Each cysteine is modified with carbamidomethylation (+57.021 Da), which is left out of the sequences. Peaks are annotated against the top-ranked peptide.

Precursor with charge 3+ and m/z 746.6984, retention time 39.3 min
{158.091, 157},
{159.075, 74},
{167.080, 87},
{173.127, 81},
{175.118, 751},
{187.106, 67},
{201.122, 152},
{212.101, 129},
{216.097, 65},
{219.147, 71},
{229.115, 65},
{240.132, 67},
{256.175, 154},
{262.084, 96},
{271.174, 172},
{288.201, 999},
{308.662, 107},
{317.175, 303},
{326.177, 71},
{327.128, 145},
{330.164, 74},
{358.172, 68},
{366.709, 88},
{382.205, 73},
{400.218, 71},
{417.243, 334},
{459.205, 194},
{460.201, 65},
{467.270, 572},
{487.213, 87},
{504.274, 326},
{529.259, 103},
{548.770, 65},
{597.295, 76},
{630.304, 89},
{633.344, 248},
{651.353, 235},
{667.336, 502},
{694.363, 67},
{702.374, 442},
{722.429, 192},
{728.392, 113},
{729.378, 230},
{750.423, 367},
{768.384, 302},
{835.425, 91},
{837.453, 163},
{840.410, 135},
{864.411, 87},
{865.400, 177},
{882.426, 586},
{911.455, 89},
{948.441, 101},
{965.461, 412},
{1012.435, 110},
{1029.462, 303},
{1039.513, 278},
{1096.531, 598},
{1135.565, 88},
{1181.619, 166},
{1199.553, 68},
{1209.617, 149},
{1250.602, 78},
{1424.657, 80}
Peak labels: y2 288.201, y1 175.118, b11 1096.531, y7 882.426, b4 467.270, y5 667.336, y8-CH4SO 965.461, b7 750.423, y3 417.243, y4 504.274, b6-H2O++ 317.175, y8 1029.462, y6 768.384, b10 1039.513, b6-H2O 633.344, b6 651.353, a7 722.429, y7-NH3 865.400, y2-NH3 271.174, a12 1181.619, b8 837.453, y1-NH3 158.091, b2 256.175, b12 1209.617, internal PN 212.101, y8-NH3 1012.435, internal M(ox)N 262.084, y10-CH4SO 1135.565, b7-H2O++ 366.709, y7-H2O 864.411, y13-CH4SO 1424.657, y11-CH4SO 1250.602, internal SEL 330.164, b6++ 326.177, y3-NH3 400.218, internal SV 187.106, internal NT 216.097, b11++ 548.770
Proposed sequence: RVPNPSVSSDGIM(ox)NTYSELR (99%)
Monoisotopic mass: 2237.0746 Da; Backbone bonds with an ion: 15 of 19; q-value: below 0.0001; Protein: Cell surface protein (PTTT1_LOCUS20250, A0A8J9T4P2); Protein positions: 385-404; Species: Phaeodactylum tricornutum; Order taken from the database: R1-V2, P3-N4, P5-S6, S9-D10

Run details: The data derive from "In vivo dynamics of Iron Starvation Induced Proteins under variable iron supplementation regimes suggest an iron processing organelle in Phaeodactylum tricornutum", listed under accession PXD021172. The biological material was derived from Phaeodactylum tricornutum. Proteins were proteolysed with trypsin. Mass spectrometer: Q Exactive Plus.